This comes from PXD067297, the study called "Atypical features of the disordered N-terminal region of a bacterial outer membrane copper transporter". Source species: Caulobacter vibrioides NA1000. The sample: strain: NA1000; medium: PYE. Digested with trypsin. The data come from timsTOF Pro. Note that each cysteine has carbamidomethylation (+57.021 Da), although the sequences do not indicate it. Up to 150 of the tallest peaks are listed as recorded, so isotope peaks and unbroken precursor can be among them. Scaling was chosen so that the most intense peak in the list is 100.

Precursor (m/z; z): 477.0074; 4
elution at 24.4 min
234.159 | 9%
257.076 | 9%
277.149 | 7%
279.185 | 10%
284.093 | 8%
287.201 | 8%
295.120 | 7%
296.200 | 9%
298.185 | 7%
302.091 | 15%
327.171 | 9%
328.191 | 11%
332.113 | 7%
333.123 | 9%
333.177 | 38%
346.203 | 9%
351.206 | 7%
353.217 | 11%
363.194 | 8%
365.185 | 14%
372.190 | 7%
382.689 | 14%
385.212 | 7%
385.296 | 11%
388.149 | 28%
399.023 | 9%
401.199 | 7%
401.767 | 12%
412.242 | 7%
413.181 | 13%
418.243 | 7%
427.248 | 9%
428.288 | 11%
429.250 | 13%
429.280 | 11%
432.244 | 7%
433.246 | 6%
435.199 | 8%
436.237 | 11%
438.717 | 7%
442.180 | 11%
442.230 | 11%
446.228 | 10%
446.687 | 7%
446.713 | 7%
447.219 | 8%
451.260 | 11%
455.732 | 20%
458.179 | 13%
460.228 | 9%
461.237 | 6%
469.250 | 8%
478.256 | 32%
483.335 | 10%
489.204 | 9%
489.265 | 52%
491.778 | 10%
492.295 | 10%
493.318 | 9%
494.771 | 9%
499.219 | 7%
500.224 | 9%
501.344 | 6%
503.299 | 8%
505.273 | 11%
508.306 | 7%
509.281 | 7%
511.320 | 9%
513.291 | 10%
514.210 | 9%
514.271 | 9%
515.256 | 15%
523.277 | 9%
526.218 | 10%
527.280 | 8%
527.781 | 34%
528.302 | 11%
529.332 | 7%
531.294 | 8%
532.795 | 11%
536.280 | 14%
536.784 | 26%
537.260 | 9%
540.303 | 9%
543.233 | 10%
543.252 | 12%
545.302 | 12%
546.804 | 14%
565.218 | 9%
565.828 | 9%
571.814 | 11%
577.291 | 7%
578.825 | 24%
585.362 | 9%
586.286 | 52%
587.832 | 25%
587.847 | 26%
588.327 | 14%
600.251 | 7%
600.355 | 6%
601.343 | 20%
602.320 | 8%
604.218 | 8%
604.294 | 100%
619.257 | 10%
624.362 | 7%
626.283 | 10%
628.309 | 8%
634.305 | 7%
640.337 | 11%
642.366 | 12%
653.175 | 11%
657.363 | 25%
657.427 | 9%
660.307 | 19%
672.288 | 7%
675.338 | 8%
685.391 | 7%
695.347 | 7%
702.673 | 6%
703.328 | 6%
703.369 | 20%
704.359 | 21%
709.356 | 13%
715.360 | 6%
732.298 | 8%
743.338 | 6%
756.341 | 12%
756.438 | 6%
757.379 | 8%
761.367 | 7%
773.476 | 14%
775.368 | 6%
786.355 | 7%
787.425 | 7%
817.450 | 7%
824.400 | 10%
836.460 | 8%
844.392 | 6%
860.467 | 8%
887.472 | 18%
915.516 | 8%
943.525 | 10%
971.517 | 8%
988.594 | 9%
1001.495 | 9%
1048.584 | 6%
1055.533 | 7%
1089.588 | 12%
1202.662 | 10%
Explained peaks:
333.177  y3
432.244  y4
489.265  y5
604.294  y6
703.369  y7
428.288  b4
529.332  b5
657.427  b6
887.472  b8
494.771  b9^2+
1089.588  b10
545.302  b10^2+
1202.662  b11
586.286  y6-H2O
1001.495  y10-NH3
511.320  b5-H2O
971.517  b9-NH3
536.280  b10-H2O^2+
536.784  b10-NH3^2+
642.366  b12-H2O^2+
501.344  a5
385.212  IVDG internal
Best hit: KVSITKDDTTIVDGVGEK, very strong
Formula: C81H141N21O31
Theoretical neutral mass: 1904.0102 Da
Mass error: -5.1 ppm
Share of listed intensity explained: 25%
Bond coverage: 11 of 17
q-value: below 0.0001
Source protein: Chaperonin GroEL (groEL, B8H163)
Position in protein: 322-339
Protein's organism: Caulobacter vibrioides
Observed mass: 1904.000 Da
Residues whose order the peaks leave open: K1-I4, G16-K18